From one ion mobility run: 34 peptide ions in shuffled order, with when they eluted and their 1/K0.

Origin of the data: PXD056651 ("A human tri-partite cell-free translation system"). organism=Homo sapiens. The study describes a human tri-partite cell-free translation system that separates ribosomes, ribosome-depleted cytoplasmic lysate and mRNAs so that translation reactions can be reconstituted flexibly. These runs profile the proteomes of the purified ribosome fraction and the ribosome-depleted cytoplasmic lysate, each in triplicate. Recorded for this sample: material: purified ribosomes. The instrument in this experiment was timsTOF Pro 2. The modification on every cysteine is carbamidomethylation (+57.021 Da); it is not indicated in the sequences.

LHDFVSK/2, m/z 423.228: 19.6 min, 1/K0 0.759
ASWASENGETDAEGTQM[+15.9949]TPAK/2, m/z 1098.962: 33.2 min, 1/K0 1.166
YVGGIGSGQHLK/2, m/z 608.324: 25.2 min, 1/K0 0.941
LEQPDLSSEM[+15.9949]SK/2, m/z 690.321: 32.9 min, 1/K0 0.960
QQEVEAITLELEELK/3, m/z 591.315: 96.4 min, 1/K0 0.875
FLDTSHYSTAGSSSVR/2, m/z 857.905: 38.1 min, 1/K0 1.071
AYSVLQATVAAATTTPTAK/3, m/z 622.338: 79.4 min, 1/K0 0.905
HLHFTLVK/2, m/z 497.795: 38.0 min, 1/K0 0.839
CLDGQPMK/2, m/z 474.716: 19.6 min, 1/K0 0.815
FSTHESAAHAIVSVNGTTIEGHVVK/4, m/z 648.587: 52.5 min, 1/K0 0.953
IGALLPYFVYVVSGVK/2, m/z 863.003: 105.3 min, 1/K0 1.088
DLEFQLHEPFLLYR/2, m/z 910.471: 101.7 min, 1/K0 1.119
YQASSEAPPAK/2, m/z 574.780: 15.2 min, 1/K0 0.860
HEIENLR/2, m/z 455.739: 16.9 min, 1/K0 0.820
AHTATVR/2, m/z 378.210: 4.5 min, 1/K0 0.729
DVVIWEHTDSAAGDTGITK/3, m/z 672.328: 62.9 min, 1/K0 0.940
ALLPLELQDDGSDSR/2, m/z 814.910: 81.4 min, 1/K0 1.084
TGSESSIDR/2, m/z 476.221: 9.9 min, 1/K0 0.786
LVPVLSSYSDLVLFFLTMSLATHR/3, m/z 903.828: 106.4 min, 1/K0 1.107
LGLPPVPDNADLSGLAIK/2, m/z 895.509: 98.1 min, 1/K0 1.124
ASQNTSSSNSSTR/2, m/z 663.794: 2.6 min, 1/K0 0.912
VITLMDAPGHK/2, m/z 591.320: 44.5 min, 1/K0 0.925
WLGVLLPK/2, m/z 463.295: 85.4 min, 1/K0 0.802
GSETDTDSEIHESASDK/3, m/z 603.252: 15.2 min, 1/K0 0.846
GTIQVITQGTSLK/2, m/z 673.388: 58.4 min, 1/K0 0.976
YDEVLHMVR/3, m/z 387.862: 47.2 min, 1/K0 0.742
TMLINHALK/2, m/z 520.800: 36.6 min, 1/K0 0.896
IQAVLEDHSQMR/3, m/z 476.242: 33.8 min, 1/K0 0.776
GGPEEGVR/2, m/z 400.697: 10.6 min, 1/K0 0.741
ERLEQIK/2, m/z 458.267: 14.6 min, 1/K0 0.800
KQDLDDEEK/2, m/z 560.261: 9.0 min, 1/K0 0.883
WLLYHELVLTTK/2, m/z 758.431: 82.3 min, 1/K0 1.053
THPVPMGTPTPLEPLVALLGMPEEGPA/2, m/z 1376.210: 105.6 min, 1/K0 1.361
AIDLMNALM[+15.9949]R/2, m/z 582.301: 77.9 min, 1/K0 0.875